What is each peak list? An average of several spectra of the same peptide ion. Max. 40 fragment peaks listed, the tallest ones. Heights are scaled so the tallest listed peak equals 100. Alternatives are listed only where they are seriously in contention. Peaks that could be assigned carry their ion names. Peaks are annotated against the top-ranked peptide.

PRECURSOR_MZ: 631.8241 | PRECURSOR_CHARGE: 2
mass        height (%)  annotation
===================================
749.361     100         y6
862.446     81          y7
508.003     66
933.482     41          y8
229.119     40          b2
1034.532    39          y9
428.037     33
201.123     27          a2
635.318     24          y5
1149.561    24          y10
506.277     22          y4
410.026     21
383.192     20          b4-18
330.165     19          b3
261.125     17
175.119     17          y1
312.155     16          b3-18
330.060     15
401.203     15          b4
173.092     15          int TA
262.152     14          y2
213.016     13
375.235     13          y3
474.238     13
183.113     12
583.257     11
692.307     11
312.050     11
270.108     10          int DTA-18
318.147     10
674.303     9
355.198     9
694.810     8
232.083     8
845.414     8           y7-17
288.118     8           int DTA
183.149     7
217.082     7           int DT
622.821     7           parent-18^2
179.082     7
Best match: LDTALNEMLSR (prob. 99%)
Modifications: none | Formula: C52H91N15O19S | Intensity explained: 67% | Stretches of unproven order: none

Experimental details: Sample organism: Escherichia coli. The experiment used HCD for fragmentation.